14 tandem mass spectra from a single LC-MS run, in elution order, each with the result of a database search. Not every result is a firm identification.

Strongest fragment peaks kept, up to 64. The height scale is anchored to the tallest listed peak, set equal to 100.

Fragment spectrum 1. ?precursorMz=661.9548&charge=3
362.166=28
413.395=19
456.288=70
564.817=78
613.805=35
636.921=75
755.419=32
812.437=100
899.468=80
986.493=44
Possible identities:
#1 SHHAPM[Oxidation]S[Phospho]PGSSGGGGQPLAR (0.55)
#2 S[Phospho]HHAPM[Oxidation]SPGSSGGGGQPLAR (0.25)
#3 SHHAPM[Oxidation]SPGS[Phospho]SGGGGQPLAR (0.05)
Ions assigned (top candidate): 812.44 y9, 899.47 y10, 456.29 y4, 986.49 y11, 755.42 y8

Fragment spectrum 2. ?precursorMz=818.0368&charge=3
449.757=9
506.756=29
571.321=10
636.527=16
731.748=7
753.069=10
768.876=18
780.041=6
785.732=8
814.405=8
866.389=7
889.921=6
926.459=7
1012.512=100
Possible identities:
#1 AGKEES[Phospho]GVSVSNSQPTNESHSIK (0.20)
#2 AGKEESGVS[Phospho]VSNSQPTNESHSIK (0.20)
#3 AGKEESGVSVS[Phospho]NSQPTNESHSIK (0.10)
#4 AGKEESGVSVSNS[Phospho]QPTNESHSIK (0.05)
#5 none of these (0.45)
Ions assigned (top candidate): 1012.51 y9, 506.76 y9++, 571.32 y5, 814.41 y7, 926.46 b10-H3PO4

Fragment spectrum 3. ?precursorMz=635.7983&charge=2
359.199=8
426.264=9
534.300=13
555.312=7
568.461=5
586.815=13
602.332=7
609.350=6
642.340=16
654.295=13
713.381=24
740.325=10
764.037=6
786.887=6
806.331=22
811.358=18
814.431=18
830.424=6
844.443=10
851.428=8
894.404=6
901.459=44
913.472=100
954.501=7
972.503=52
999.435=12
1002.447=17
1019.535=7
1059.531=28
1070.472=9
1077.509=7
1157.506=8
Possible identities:
#1 LSASTASELS[Phospho]PK (0.95)
Ions assigned: 972.50 y10-H3PO4, 901.46 y9-H3PO4, 1059.53 y11-H3PO4, 713.38 y7-H3PO4, 814.43 y8-H3PO4, 811.36 y7, 642.34 y6-H3PO4, 586.82 parent-H3PO4++, 999.44 y9, 740.33 y6, 426.26 y4-H3PO4, 1070.47 y10, 1157.51 y11, 555.31 y5-H3PO4, 894.40 y8-H2O

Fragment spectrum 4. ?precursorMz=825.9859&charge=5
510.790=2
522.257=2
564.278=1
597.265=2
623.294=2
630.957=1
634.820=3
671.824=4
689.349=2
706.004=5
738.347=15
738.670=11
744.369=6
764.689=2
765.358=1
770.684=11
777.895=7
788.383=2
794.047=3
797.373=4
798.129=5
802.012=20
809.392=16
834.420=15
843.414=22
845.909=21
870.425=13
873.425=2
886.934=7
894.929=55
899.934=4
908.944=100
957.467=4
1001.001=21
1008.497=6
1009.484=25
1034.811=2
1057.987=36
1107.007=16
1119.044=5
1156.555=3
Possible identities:
#1 SPRPQQDPARPQEPTMPPPETPSEGRQPS[Phospho]PSPSPTER (0.55)
#2 SPRPQQDPARPQEPTMPPPETPSEGRQPSPSPS[Phospho]PTER (0.15)
#3 SPRPQQDPARPQEPTMPPPETPSEGRQPSPS[Phospho]PSPTER (0.10)
#4 none of these (0.20)
Ions assigned (top candidate): 908.94 b16++, 1009.48 y19-H3PO4++, 843.41 b15++, 845.91 y16-H3PO4++, 809.39 b7, 1107.01 y20++, 738.35 y13++, 834.42 b15-H2O++, 870.43 y8, 770.68 y21+++, 744.37 b13++, 1119.04 b20++, 899.93 b16-H2O++, 797.37 y15-H3PO4++, 957.47 b17++, 689.35 y13-H3PO4++, 522.26 int(PPPET)

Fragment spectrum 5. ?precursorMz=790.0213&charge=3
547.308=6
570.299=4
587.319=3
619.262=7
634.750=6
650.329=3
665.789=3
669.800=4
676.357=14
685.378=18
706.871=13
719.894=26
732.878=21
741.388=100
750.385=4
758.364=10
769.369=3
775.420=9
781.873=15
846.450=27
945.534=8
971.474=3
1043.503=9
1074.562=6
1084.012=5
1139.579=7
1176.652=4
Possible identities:
#1 NASMNTQHGT[Phospho]ATEVAVETTTPK (0.30)
#2 NAS[Phospho]MNTQHGTATEVAVETTTPK (0.25)
#3 NASMNT[Phospho]QHGTATEVAVETTTPK (0.20)
#4 NASMNTQHGTAT[Phospho]EVAVETTTPK (0.15)
Ions assigned (top candidate): 846.45 y8, 676.36 y6, 775.42 y7, 945.53 y9, 619.26 b6, 1074.56 y10, 547.31 y5

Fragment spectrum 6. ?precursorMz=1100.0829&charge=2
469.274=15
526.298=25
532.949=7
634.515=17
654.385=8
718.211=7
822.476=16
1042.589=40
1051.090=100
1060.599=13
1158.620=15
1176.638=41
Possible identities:
#1 SLGNILQAKPTSS[Phospho]PAKGPPQK (0.60)
#2 SLGNILQAKPTS[Phospho]SPAKGPPQK (0.15)
#3 SLGNILQAKPT[Phospho]SSPAKGPPQK (0.10)
Ions assigned (top candidate): 1051.09 parent-H3PO4++, 1176.64 y12-H3PO4, 526.30 y5, 822.48 y8, 469.27 y4, 654.39 y6

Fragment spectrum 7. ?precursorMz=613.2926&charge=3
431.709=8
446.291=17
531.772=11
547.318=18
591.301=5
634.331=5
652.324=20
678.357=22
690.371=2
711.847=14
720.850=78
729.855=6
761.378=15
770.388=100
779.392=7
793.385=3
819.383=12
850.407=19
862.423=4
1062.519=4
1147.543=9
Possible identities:
#1 SLVHRLS[Phospho]DGDMTSALR (0.98)
Ions assigned: 770.39 y14-H3PO4++, 720.85 y13-H3PO4++, 678.36 y6, 652.32 y12-H3PO4++, 850.41 y8, 547.32 y5, 531.77 b10-H3PO4++, 1147.54 y11-H3PO4, 793.39 y7

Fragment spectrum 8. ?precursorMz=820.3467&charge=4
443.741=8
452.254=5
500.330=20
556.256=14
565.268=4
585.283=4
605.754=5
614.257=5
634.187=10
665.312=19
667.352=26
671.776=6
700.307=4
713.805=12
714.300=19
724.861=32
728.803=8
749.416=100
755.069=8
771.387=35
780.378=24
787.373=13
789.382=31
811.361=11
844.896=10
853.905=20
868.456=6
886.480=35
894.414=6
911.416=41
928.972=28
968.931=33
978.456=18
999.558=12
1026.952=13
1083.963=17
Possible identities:
#1 KKSGVSS[Phospho]DNEDDDDEEDGNYLHPSLFASK (0.30)
#2 KKSGVS[Phospho]SDNEDDDDEEDGNYLHPSLFASK (0.30)
#3 KKS[Phospho]GVSSDNEDDDDEEDGNYLHPSLFASK (0.30)
Ions assigned (top candidate): 749.42 y7, 911.42 y16++, 886.48 y8, 771.39 b8-H3PO4, 968.93 y17++, 724.86 y13++, 789.38 y14++, 667.35 y12++, 780.38 y14-H2O++, 853.91 y15++, 1083.96 y19++, 999.56 y9, 844.90 y15-H2O++, 443.74 y8++, 868.46 y8-H2O, 614.26 b11++, 452.25 y4, 565.27 b11-H3PO4++

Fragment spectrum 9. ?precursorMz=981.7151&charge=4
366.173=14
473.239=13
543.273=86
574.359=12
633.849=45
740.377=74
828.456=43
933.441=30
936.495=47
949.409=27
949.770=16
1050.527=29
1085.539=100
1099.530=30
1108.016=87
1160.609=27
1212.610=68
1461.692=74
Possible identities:
#1 LDHINFPVFEPSTPDPAPAKNESS[Phospho]PAPPDSDADKLK (0.40)
#2 LDHINFPVFEPSTPDPAPAKNES[Phospho]SPAPPDSDADKLK (0.20)
#3 none of these (0.40)
Ions assigned (top candidate): 1085.54 y10, 1108.02 y21++, 543.27 y10++, 740.38 b6, 1212.61 b10, 936.50 b8, 366.17 b3, 473.24 int(PVFE), 574.36 y5

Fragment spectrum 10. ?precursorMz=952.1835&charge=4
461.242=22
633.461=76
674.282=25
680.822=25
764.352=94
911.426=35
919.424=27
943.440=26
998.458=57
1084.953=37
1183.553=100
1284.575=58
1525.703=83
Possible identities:
#1 STST[Phospho]PNVHM[Oxidation]VSTTAPMDSNLIQLTGQSFSTDAAGSR (0.20)
#2 S[Phospho]TSTPNVHM[Oxidation]VSTTAPMDSNLIQLTGQSFSTDAAGSR (0.10)
#3 STS[Phospho]TPNVHM[Oxidation]VSTTAPMDSNLIQLTGQSFSTDAAGSR (0.05)
#4 STSTPNVHM[Oxidation]VS[Phospho]TTAPMDSNLIQLTGQSFSTDAAGSR (0.05)
#5 none of these (0.60)
Ions assigned (top candidate): 1183.55 y12, 764.35 y8, 1525.70 y15, 1284.58 y13, 998.46 y10, 911.43 y9, 461.24 y5

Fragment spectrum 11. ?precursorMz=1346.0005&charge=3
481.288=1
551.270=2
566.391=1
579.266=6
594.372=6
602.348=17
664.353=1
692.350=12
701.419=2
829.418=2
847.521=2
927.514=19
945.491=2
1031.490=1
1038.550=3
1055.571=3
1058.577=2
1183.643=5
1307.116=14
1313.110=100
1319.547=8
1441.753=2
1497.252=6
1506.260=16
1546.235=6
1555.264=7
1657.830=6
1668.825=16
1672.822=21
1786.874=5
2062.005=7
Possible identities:
#1 RAS[Phospho]AILPGVLGSETLSNEVFQESEEEKQPEVPSSLAK (0.90)
Ions assigned: 1672.82 y31++, 927.51 y9, 602.35 y6, 1506.26 b28-H3PO4++, 1668.83 b31-H3PO4++, 692.35 b6, 2062.01 y18, 1657.83 y15, 594.37 b6-H3PO4, 579.27 b5, 1786.87 y16, 1055.57 y10, 1038.55 y10-NH3, 945.49 b9, 1441.75 y13, 701.42 y7, 847.52 b9-H3PO4, 1058.58 b10, 829.42 y15++, 551.27 a5, 481.29 b5-H3PO4, 664.35 a6

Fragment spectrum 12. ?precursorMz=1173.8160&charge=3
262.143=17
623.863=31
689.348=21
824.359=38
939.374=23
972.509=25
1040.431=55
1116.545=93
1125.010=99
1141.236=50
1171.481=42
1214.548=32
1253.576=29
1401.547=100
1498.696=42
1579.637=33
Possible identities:
#1 KQGFQGELLDGAQDYMS[Phospho]GLDDMTDSDSC[Carbamidomethyl]LSR (0.35)
#2 KQGFQGELLDGAQDY[Phospho]MSGLDDMTDSDSC[Carbamidomethyl]LSR (0.25)
#3 none of these (0.40)
Ions assigned (top candidate): 1401.55 y12, 1040.43 y9, 1171.48 y10, 824.36 y7, 939.37 y8

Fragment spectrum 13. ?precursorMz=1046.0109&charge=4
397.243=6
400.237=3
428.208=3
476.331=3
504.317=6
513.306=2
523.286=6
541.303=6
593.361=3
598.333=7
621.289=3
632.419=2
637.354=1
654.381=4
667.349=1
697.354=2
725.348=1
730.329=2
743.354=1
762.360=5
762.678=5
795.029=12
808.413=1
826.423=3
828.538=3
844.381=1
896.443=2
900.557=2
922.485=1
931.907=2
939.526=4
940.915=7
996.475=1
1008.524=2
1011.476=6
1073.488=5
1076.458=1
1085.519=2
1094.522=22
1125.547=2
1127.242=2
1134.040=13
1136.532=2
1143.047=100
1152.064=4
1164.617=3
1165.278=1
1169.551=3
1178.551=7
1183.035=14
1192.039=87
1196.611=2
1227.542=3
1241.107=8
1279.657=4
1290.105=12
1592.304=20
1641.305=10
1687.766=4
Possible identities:
#1 EALNIIGDISTSTVSTPVPPPVDDTWLQSASSHS[Phospho]PTPQR (0.75)
#2 EALNIIGDISTSTVSTPVPPPVDDTWLQSASS[Phospho]HSPTPQR (0.05)
#3 EALNIIGDISTSTVSTPVPPPVDDTWLQSAS[Phospho]SHSPTPQR (0.05)
#4 none of these (0.15)
Ions assigned (top candidate): 1143.05 y21-H3PO4++, 1192.04 y21++, 1094.52 y20-H3PO4++, 1183.04 y21-H2O++, 795.03 y21+++, 1290.11 y23++, 1241.11 y23-H3PO4++, 598.33 y5, 541.30 b5, 523.29 b5-H2O, 762.68 y20+++, 939.53 b9, 654.38 b6, 428.21 b4, 400.24 y3, 826.42 b8, 621.29 int(PPPVDD), 1196.61 b12-H2O, 730.33 y19+++, 513.31 a5, 1008.52 b10-H2O, 1136.53 y11-H3PO4, 667.35 y6-H3PO4, 808.41 b8-H2O, 637.35 b6-NH3, 1076.46 y9, 922.49 b9-NH3

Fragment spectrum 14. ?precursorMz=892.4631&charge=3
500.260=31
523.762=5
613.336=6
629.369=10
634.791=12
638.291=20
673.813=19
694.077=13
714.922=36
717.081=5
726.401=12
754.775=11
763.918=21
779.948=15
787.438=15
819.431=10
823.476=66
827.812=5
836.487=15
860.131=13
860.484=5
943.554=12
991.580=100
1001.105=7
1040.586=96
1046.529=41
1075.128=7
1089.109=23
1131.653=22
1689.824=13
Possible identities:
#1 AFLS[Phospho]PPTLLEGPLRLS[Phospho]PLLPGGGGR (0.90)
Ions assigned: 991.58 y20-H3PO4++, 1040.59 y20++, 823.48 y9, 714.92 y15-H3PO4++, 500.26 y6, 1089.11 y21++, 763.92 y15++, 726.40 y14-H2O++, 819.43 y16-H2O++, 613.34 y7

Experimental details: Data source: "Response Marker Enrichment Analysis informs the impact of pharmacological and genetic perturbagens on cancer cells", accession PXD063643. The biological source of the sample is Homo sapiens. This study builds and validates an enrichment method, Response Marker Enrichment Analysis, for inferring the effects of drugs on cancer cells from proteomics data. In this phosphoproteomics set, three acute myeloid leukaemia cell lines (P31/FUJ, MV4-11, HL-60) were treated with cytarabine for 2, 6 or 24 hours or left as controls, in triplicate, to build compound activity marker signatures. Experimental condition: strain: HL-60; material: acute myeloid leukaemia cell line cells; health: acute myeloid leukaemia; treatment: cytarabine; dose: 2 µM; time: 2 h; extract: phosphopeptide enrichment (TiO2). Protease for the digest: trypsin. Measured on Q Exactive.